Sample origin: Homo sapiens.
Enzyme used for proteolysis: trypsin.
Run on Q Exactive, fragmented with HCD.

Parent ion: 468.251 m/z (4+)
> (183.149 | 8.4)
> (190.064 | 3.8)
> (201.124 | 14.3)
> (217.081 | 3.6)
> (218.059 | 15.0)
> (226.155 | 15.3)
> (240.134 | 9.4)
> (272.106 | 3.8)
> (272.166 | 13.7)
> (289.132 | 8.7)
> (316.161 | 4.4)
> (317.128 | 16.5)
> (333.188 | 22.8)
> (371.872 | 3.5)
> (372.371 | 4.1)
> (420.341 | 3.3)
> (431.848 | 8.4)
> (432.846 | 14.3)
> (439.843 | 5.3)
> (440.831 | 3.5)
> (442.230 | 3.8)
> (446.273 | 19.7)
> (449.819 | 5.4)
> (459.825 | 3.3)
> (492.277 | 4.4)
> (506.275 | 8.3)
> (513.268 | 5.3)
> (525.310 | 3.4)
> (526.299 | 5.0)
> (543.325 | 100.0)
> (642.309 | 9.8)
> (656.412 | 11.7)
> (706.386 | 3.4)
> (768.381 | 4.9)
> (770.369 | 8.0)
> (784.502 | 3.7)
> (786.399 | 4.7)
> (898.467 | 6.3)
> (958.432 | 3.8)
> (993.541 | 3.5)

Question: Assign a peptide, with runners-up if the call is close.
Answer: C[+57.0215]GVPKSEAEQKLPLGTR
Probability correct: 99%

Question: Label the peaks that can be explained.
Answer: a2 (190.064), internal-SE (217.081), b2 (218.059), internal-PK (226.155), y5^2 (272.166), a3 (289.132), y3-NH3 (316.161), b3 (317.128), y3 (333.188), internal-PKSE (442.230), y4 (446.273), b14^3 (513.268), y5-H2O (525.310), y5-NH3 (526.299), y5 (543.325), internal-PKSEAE (642.309), y6 (656.412), y7 (784.502), b9 (958.432)

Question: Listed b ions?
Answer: b2, b3, b9 and b14.